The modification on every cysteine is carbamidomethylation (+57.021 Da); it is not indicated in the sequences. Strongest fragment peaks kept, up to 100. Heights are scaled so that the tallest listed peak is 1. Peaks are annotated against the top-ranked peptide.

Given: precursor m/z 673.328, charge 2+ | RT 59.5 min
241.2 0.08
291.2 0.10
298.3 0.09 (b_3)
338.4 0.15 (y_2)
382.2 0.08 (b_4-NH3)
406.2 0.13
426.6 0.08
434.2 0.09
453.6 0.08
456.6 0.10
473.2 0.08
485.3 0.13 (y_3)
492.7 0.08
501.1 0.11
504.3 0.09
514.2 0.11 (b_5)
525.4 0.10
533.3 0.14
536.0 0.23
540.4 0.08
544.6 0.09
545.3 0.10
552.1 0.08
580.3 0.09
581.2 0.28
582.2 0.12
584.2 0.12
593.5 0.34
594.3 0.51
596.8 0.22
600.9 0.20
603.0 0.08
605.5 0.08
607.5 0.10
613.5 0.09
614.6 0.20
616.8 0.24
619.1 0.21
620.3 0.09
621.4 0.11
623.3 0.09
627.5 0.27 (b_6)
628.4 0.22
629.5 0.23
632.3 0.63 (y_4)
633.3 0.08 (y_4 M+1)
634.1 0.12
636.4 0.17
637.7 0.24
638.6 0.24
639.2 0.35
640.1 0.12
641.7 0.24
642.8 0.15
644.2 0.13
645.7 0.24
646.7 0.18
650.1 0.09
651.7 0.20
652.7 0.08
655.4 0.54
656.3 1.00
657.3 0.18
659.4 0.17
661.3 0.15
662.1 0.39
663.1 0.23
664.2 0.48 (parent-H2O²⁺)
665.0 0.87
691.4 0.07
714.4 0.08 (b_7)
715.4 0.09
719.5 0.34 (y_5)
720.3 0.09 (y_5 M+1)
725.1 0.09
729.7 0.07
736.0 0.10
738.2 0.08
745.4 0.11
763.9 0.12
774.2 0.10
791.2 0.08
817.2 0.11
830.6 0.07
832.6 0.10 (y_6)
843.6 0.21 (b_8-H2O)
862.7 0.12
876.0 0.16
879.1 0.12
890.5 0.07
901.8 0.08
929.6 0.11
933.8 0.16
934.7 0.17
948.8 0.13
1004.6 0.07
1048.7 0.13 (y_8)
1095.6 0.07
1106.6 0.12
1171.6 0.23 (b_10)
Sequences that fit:
  (ac)-AAITDLSFM(ox)YR: 50%
  (ac)-AALTDLSFM(ox)YR: 50%
These differ only by I and L, which have the same mass.
Observed mass: 1344.641 Da

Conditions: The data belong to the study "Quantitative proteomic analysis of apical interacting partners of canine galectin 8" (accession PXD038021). In terms of species, the sample is from Canis lupus familiaris. Recorded for this sample: treatment: GST-galectin 8 pull-down; extract: apical biotinylation and two-step affinity purification. Digestion: trypsin. Acquisition: CID on LTQ Orbitrap Elite. Fragment masses are of low resolution, good to about 0.5 m/z.